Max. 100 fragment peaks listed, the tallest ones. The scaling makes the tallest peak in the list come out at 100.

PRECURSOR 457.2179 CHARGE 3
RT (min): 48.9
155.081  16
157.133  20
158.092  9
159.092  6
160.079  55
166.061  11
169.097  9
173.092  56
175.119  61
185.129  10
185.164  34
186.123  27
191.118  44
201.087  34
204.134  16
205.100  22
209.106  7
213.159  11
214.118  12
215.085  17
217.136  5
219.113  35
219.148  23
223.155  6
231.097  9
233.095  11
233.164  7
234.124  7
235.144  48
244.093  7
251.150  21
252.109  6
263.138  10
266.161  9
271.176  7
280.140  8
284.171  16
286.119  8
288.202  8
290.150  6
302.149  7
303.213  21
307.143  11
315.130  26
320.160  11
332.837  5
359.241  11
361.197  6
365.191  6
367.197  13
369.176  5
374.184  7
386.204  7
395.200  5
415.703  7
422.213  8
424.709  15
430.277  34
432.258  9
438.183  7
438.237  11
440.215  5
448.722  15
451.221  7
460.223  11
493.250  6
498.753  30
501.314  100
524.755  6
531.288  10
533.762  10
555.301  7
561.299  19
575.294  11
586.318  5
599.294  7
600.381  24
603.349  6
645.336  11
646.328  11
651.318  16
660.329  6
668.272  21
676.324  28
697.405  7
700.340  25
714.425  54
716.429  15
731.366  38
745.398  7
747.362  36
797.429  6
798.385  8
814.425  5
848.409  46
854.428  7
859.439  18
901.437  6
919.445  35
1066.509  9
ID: MTAFATADEEKR (0.99)
Mods: none
Matched intensity: 25%
Bonds covered: 10 of 11
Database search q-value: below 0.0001
Protein: Oxidoreductase, short chain dehydrogenase/reductase family (SPO1966, Q5LS04)
Position in protein: 204-215
Taxon: Ruegeria pomeroyi
Observed mass: 1368.632 Da
Order not shown by the fragments: M1-T2
Fragment assignments: 158.092 y1-NH3 | 175.119 y1 | 205.100 a2 | 215.085 b2-H2O | 233.095 b2 | 286.119 b3-H2O | 290.150 internal AFA | 302.149 internal TAF-H2O | 303.213 y2 | 320.160 internal TAF | 374.184 y6 2+ | 415.703 y7-H2O 2+ | 424.709 y7 2+ | 432.258 y3 | 460.223 y8 2+ | 524.755 y9-H2O 2+ | 533.762 y9 2+ | 561.299 y4 | 676.324 y5 | 747.362 y6 | 848.409 y7 | 901.437 y8-H2O | 919.445 y8 | 1066.509 y9
Further peaks fit a co-eluting peptide: YVIHNVAHAYGK/3 at m/z 457.91, with 204.134 y2 | 263.138 b2 | 367.197 y3 | 438.237 y4 | 575.294 y5 | 646.328 y6 | 745.398 y7 | 797.429 b7 | 859.439 y8

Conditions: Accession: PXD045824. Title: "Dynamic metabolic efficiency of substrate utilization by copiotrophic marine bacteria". Species listed for the study: Alteromonas macleodii and Ruegeria pomeroyi DSS-3. Experimental condition: strain: DSS-3; material: cells; medium: acetate. Proteolytic enzyme: trypsin. The mass spectrometer used for acquisition was Orbitrap Fusion.